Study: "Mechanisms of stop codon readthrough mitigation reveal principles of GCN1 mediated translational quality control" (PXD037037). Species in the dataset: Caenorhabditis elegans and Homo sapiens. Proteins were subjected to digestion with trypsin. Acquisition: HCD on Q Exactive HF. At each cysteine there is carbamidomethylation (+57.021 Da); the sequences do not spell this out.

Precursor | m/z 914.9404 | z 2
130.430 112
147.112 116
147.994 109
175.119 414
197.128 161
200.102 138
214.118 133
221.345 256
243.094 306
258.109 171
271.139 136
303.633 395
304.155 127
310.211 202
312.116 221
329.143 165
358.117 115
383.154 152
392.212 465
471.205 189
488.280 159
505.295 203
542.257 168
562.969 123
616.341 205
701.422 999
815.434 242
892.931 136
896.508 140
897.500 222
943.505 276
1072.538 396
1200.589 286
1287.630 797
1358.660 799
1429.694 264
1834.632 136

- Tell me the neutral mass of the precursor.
  1827.866 Da, obtained as 2 × (m/z − 1.00728).

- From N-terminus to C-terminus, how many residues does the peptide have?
  A total of 17 residues.

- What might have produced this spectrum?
  AAQEAASQEQAQQALER (99%)

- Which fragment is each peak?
  175.119 y1
488.280 y4
616.341 y5
815.434 y7
943.505 y8
1072.538 y9
1200.589 y10
1287.630 y11
1358.660 y12
1429.694 y13
271.139 b3
542.257 b6
383.154 b4-NH3
200.102 internal AQ
258.109 internal QE
329.143 internal AQE

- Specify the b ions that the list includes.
  b3 and b6.

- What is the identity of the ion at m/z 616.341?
  The peak at m/z 616.341 comes from y5, that is, the last 5 residues (QALER), charge 1+.